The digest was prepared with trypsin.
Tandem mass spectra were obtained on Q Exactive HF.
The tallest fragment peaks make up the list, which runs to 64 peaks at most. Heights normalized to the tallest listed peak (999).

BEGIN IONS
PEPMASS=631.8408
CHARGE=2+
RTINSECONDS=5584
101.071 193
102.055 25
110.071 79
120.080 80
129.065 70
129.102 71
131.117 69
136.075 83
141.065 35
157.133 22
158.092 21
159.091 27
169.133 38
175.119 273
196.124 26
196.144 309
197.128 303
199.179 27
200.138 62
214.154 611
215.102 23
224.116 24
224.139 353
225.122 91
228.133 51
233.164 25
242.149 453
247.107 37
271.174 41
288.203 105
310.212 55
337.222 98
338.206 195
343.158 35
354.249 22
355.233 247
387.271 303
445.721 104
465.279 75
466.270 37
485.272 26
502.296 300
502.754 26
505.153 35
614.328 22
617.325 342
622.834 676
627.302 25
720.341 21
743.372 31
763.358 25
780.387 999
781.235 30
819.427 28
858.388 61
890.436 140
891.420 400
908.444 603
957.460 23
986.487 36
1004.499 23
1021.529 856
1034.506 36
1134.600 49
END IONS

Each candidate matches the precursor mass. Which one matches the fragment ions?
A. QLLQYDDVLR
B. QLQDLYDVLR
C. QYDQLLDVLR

Pick A, QLLQYDDVLR.

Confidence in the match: 0.99
Peak labels: 780.387 (y6), 1021.529 (y8), 622.834 (precursor-H2O^2), 214.154 (a2), 908.444 (y7), 242.149 (b2), 891.420 (y7-NH3), 224.139 (b2-H2O), 617.325 (y5), 387.271 (y3), 502.296 (y4), 175.119 (y1), 355.233 (b3), 338.206 (b3-NH3), 101.071 (a1), 890.436 (y7-H2O), 288.203 (y2), 445.721 (y7-H2O^2), 337.222 (b3-H2O), 225.122 (b2-NH3), 136.075 (immonium Y), 465.279 (b4-H2O), 271.174 (y2-NH3), 466.270 (b4-NH3), 743.372 (b6-H2O), 485.272 (y4-NH3), 502.754 (y8-NH3^2), 763.358 (y6-NH3), 215.102 (internal-DV), 1004.499 (y8-NH3), 957.460 (b8-H2O), 158.092 (y1-NH3)